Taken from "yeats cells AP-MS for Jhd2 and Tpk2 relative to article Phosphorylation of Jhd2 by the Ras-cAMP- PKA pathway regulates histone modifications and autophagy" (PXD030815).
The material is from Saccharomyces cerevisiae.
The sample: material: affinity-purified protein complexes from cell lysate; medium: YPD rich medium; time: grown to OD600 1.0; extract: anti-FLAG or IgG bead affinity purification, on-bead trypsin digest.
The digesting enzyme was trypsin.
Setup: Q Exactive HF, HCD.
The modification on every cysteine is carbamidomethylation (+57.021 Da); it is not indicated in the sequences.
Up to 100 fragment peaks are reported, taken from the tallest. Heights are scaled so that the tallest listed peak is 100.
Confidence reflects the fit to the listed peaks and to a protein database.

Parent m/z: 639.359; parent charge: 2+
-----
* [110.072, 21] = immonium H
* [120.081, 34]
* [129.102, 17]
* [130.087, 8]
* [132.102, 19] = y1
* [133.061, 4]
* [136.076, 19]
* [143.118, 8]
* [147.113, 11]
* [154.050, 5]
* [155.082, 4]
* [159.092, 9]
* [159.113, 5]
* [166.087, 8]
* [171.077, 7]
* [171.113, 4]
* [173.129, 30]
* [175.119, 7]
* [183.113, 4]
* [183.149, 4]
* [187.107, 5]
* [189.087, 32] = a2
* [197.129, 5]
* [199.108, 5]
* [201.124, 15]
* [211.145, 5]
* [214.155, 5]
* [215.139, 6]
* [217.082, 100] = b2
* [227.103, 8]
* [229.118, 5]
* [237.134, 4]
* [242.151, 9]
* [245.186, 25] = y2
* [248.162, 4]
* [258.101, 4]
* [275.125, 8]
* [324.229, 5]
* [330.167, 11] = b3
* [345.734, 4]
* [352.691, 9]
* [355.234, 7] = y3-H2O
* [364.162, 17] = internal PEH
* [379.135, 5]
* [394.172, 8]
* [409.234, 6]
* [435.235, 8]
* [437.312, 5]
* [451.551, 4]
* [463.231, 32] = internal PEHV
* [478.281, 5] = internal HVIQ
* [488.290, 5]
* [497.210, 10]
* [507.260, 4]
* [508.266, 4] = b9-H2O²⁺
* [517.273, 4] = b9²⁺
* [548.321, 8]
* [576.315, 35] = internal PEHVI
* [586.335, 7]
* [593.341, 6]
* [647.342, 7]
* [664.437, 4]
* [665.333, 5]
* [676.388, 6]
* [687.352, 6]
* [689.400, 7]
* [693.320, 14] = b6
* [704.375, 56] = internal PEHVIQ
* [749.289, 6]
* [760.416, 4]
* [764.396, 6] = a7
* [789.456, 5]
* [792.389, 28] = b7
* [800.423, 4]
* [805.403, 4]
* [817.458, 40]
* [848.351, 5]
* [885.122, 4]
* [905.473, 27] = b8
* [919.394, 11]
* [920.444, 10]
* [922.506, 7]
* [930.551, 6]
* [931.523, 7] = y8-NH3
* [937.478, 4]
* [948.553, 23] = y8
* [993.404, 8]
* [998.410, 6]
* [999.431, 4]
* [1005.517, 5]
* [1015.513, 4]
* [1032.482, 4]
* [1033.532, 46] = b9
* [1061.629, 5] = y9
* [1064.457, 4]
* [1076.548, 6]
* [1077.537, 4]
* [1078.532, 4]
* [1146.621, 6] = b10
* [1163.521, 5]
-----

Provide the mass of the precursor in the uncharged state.
From (m/z − 1.00728) × 2 we get 1276.703 Da.

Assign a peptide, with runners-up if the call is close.
SEIPEHVIQLL
Confidence: high, 99%
Also possible: none

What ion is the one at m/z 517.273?
The peak at m/z 517.273 is b9²⁺: the first 9 residues (SEIPEHVIQ), charge 2+.